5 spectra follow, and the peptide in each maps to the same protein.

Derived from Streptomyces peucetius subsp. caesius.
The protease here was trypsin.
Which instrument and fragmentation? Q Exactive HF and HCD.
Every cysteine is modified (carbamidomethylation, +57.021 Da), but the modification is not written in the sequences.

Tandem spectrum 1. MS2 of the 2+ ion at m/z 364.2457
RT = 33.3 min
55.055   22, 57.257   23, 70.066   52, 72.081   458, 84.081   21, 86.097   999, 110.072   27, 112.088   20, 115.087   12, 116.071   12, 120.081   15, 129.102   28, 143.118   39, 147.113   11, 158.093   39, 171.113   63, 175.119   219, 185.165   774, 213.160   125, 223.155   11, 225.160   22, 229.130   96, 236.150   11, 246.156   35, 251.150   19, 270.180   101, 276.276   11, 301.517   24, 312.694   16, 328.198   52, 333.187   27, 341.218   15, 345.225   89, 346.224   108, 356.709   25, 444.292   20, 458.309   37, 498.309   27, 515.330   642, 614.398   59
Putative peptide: LVGLVAR, very high
Identified fragments: imm V at 72.08; imm L/I at 86.10; imm R-NH3 at 112.09; internal GL-CO at 143.12; y1-NH3 at 158.09; internal GL at 171.11; y1 at 175.12; a2 at 185.17; b2 at 213.16; y2-NH3 at 229.13; y2 at 246.16; b3 at 270.18; y3-NH3 at 328.20; internal GLVA at 341.22; y3 at 345.23; y4 at 458.31; y5-NH3 at 498.31; y5 at 515.33; y6 at 614.40

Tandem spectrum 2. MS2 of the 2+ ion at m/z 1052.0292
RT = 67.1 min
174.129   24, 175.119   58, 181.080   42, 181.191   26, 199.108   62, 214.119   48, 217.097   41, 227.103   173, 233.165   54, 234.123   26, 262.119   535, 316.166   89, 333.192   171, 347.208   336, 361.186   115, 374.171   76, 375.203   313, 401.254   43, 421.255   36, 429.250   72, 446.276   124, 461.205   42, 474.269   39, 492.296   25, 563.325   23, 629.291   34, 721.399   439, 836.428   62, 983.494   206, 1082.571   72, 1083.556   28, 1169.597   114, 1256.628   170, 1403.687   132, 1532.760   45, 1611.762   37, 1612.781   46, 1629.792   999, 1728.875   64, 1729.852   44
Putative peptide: GGFIVPEFSSVFDGTAAFVR, very high
Identified fragments: y1 at 175.12; internal PE-CO at 199.11; internal PE at 227.10; a3 at 234.12; b3 at 262.12; a4 at 347.21; internal PEF at 374.17; b4 at 375.20; y3 at 421.26; a5 at 446.28; internal PEFS at 461.21; b5 at 474.27; y4 at 492.30; y5 at 563.33; y7 at 721.40; y8 at 836.43; y9 at 983.49; y10 at 1082.57; y11 at 1169.60; y12 at 1256.63; y13 at 1403.69; y14 at 1532.76; b16 at 1611.76; y15-NH3 at 1612.78; y15 at 1629.79; y16 at 1728.88

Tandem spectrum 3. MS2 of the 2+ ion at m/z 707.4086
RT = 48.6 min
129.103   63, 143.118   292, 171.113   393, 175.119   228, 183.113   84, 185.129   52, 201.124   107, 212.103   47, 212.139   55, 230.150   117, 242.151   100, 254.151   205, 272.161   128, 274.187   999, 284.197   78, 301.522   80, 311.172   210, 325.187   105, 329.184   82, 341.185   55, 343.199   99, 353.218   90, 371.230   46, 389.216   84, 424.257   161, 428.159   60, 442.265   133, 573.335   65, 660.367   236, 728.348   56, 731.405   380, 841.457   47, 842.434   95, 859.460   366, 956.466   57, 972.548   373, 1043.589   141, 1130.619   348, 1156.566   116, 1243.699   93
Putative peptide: AVISALQASAIDVR, very high
Identified fragments: a2 at 143.12; b2 at 171.11; y1 at 175.12; internal IS-H2O at 183.11; internal AL at 185.13; internal IS at 201.12; internal LQ at 242.15; internal ISA-H2O at 254.15; internal ISA at 272.16; y2 at 274.19; b3 at 284.20; internal ASAI at 343.20; b4-H2O at 353.22; b4 at 371.23; y3 at 389.22; b5-H2O at 424.26; b5 at 442.27; y5 at 573.34; y6 at 660.37; y7 at 731.41; y8-H2O at 841.46; y8-NH3 at 842.43; y8 at 859.46; y9 at 972.55; y10 at 1043.59; y11 at 1130.62; y12 at 1243.70

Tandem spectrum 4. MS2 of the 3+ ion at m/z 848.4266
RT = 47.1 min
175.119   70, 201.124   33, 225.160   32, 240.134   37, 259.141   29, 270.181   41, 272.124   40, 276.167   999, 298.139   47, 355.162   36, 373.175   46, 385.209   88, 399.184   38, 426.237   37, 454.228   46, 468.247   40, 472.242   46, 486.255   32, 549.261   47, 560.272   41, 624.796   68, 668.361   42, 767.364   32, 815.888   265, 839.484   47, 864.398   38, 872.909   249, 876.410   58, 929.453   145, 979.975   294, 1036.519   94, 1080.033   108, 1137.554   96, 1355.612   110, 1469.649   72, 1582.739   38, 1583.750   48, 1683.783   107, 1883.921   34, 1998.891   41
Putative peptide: LGVDSLTINPGLDESRPTESADTR, very high
Identified fragments: y1 at 175.12; internal SL at 201.12; y2-NH3 at 259.14; b3 at 270.18; internal GVD at 272.12; y2 at 276.17; b4 at 385.21; internal TINP at 426.24; b5-H2O at 454.23; b5 at 472.24; y5 at 549.26; y10++ at 560.27; y11++ at 624.80; b7-H2O at 668.36; y14++ at 767.36; y15++ at 815.89; y16-NH3++ at 864.40; y16++ at 872.91; y8 at 876.41; y17++ at 929.45; y18++ at 979.98; y19++ at 1036.52; y20++ at 1080.03; y21++ at 1137.55

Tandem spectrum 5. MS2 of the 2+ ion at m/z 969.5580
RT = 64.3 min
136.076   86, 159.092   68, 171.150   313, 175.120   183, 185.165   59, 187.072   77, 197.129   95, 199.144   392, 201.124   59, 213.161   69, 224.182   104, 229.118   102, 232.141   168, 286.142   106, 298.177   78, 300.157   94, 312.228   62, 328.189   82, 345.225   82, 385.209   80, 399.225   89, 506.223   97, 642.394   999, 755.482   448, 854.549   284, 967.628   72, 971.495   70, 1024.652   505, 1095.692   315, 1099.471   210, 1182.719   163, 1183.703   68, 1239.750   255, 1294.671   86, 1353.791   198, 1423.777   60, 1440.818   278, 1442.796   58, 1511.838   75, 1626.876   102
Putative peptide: VVIDASNGSAGLVLPSLLGR, very high
Identified fragments: a2 at 171.15; y1 at 175.12; internal VI-CO at 185.17; internal DA at 187.07; b2 at 199.14; internal SL at 201.12; internal VI at 213.16; internal ID at 229.12; y2 at 232.14; internal LPS at 298.18; internal IDA at 300.16; b3 at 312.23; internal VID at 328.19; y3 at 345.23; internal VIDA at 399.23; y6 at 642.39; y7 at 755.48; y8 at 854.55; y9 at 967.63; y10 at 1024.65; y11 at 1095.69; y12 at 1182.72; y13 at 1239.75; y14 at 1353.79; y15-NH3 at 1423.78; y15 at 1440.82; y16 at 1511.84; y17 at 1626.88

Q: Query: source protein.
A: Mannose-1-phosphate guanyltransferase (OGH68_05600, A0ABY6IHB4).

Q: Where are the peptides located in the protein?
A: AVISALQASAIDVR (174-187), VVIDASNGSAGLVLPSLLGR (291-310), LGVDSLTINPGLDESRPTESADTR (311-334), GGFIVPEFSSVFDGTAAFVR (443-462), LVGLVAR (463-469).

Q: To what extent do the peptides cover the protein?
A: They cover 85 of 569 residues (15%).